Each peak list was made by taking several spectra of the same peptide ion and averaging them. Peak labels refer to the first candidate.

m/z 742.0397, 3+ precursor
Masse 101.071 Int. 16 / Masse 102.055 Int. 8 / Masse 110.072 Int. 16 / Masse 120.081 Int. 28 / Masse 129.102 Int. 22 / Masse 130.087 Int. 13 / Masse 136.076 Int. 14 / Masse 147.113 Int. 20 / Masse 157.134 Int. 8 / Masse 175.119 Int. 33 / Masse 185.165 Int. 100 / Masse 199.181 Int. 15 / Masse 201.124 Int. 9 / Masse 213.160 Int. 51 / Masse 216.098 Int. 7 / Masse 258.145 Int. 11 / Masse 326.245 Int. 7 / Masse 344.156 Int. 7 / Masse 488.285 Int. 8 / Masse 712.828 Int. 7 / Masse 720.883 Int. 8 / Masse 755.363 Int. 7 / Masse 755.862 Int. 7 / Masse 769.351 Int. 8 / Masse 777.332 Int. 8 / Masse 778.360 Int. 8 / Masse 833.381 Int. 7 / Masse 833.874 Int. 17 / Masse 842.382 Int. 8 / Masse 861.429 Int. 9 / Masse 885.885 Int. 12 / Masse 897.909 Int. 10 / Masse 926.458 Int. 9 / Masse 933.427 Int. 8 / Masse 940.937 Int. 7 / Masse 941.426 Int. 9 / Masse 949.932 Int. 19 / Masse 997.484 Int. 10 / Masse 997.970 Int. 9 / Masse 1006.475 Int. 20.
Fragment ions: 147.113 y1 +K, 712.828 y14(2+), 778.360 y15(2+) +M, 842.382 y16(2+) +Q, 949.932 y18(2+) +SQ, 1006.475 y19(2+) +L, 213.160 b2 +VI, 326.245 b3 +L, 129.102 y1-18, 130.087 y1-17, 258.145 y2-17, 769.351 y15-18(2+), 833.381 y16-18(2+), 833.874 y16-17(2+), 897.909 y17-17(2+), 940.937 y18-18(2+), 941.426 y18-17(2+), 997.484 y19-18(2+), 997.970 y19-17(2+), 185.165 a2, 201.124 internal LS, 216.098 internal SQ, 344.156 internal SQQ, 101.071 immonium Q, 102.055 immonium E
Call: VILSQQMASAIIAAGQEEAQK, carrying a potassium ion in place of a proton (+37.956 Da) at an undetermined site (probable)
Protein: Protein GlcG (glcG, P0AEQ1)

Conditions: Sample organism: Escherichia coli. Fragmentation was carried out by HCD.